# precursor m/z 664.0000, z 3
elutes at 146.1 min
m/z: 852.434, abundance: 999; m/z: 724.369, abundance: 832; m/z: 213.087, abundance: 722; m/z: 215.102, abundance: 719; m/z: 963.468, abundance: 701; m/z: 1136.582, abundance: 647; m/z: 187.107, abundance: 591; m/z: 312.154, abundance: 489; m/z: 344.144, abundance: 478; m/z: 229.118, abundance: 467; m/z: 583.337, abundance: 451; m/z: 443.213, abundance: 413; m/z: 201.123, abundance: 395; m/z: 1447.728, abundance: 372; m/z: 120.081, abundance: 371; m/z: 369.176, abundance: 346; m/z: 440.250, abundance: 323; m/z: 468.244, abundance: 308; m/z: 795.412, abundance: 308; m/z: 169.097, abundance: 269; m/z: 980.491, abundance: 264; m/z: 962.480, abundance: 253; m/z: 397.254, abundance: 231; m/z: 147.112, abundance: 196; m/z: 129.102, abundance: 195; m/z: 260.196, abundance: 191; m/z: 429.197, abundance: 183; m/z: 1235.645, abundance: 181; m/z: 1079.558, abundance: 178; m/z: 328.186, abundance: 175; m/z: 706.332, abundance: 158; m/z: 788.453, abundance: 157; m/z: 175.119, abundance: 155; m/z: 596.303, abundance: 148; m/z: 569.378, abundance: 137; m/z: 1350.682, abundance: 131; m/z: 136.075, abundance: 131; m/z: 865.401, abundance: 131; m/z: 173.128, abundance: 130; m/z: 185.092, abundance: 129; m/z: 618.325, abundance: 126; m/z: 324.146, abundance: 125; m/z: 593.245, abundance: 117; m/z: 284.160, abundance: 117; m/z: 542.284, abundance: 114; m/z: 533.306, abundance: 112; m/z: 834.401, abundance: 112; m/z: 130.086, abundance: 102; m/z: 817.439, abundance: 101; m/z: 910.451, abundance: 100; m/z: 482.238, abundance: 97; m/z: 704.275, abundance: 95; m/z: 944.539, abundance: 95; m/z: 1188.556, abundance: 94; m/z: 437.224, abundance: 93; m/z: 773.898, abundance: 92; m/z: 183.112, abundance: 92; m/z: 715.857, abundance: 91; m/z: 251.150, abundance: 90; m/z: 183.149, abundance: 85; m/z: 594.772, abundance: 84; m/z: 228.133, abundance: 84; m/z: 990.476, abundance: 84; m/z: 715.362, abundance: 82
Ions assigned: 129.102 y1-H2O; 130.086 y1-NH3; 147.112 y1; 185.092 int PD-CO; 187.107 a2; 201.123 int DI-CO; 213.087 int PD; 215.102 b2; 228.133 int VQ; 229.118 int DI; 251.150 int HL; 260.196 y2; 312.154 int DVP; 324.146 int WH; 328.186 b3; 344.144 int DID; 369.176 int PDVG; 397.254 y3; 443.213 b4; 468.244 int PDVGV; 482.238 y8-NH3^2; 542.284 b5; 583.337 y4; 596.303 int PDVGVQ; 618.325 y11^2; 715.362 y13-H2O^2; 715.857 y13-NH3^2; 724.369 y13^2; 773.898 y14^2; 795.412 y6; 852.434 y7; 865.401 b16^2; 910.451 b9; 962.480 y8-H2O; 963.468 y8-NH3; 980.491 y8; 1079.558 y9; 1136.582 y10; 1235.645 y11; 1350.682 y12; 1447.728 y13
Top hit: VDIDVPDVGVQGPDWHLK picked at isotope +1
Chance of being right: 90%
Could also be: nothing close
Modified residues: none
Theoretical neutral mass: 1988.0003 Da
Bond coverage: 15 of 17
Residues whose order the peaks leave open: V1-D2, P13-D14

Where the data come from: The sample is from Homo sapiens. Sample conditions: run type: fraction series; strain: HEK293; material: cells; dose: 250 µg peptide; fraction: 02. Fragmented using HCD.